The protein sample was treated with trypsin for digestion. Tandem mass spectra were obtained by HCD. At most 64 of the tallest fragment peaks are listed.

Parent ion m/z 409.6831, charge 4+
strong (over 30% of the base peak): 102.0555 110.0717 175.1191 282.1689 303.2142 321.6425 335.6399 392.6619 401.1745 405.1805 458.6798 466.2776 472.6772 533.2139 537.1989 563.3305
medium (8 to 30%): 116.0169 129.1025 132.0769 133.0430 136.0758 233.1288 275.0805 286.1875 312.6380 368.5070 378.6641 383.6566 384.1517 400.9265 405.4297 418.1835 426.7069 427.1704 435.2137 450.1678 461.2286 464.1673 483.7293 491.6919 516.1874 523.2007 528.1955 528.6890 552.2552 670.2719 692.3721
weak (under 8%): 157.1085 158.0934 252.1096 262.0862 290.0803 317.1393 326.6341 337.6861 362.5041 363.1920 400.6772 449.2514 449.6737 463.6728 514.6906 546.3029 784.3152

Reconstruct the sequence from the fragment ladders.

From precursor m/z 409.6831 and charge 4+, the neutral mass comes to 1634.703 Da.

With water plus a proton (19.018) as the starting point, the y ladder from the C-terminus reads:
y1 175.1191: +156.1013 = R
y2 303.2142: +128.0951 = K
y3 466.2776: +163.0634 = Y
y4 563.3305: +97.0529 = P
y5 692.3721: +129.0416 = E
MH+ minus the last y ion: 943.34 = a gap, left open

b ladder from the N-terminus, baseline proton = 1.007:
b2 317.1393: +316.1320 = a gap that could be C(+57.02) + R
b3 418.1835: +101.0442 = T
b4 533.2139: +115.0304 = D
b5 670.2719: +137.0580 = H
b6 784.3152: +114.0433 = N

Across the two ladders, b 784.3152 to the complement of y 692.3721: 160.03 = C(+57.02)

The steps fix <gap 316.1320>TDHNC(cam)EPYKR, where a mass stands for residues that they leave open.

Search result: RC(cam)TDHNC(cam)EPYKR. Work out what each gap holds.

The gap of 316.1320 is RC(cam), calculated 316.132.
Whole peptide: calculated 1634.704 Da, measured 1634.703.

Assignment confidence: 99%
Interpreted peaks:
175.1191	y1 +R
303.2142	y2 +K
466.2776	y3 +Y
563.3305	y4 +P
282.1689	y4++
692.3721	y5 +E
426.7069	y6++ +C(cam)
483.7293	y7++ +N
552.2552	y8++ +H
368.5070	y8+++
317.1393	b2 +RC(cam)
418.1835	b3 +T
533.2139	b4 +D
670.2719	b5 +H
335.6399	b5++
784.3152	b6 +N
392.6619	b6++
472.6772	b7++ +C(cam)
537.1989	b8++ +E
157.1085	y1-H2O
158.0934	y1-NH3
286.1875	y2-NH3
449.2514	y3-NH3
546.3029	y4-NH3
337.6861	y5-H2O++
516.1874	b4-NH3
326.6341	b5-H2O++
383.6566	b6-H2O++
384.1517	b6-NH3++
463.6728	b7-H2O++
464.1673	b7-NH3++
528.1955	b8-H2O++
528.6890	b8-NH3++
405.1805	parent-H2O++++
405.4297	parent-NH3++++
252.1096	int(HN)
262.0862	int(C(cam)T)
275.0805	int(NC(cam))
290.0803	int(C(cam)E)
102.0555	Imm-E
110.0717	Imm-H
133.0430	Imm-C(cam)
136.0758	Imm-Y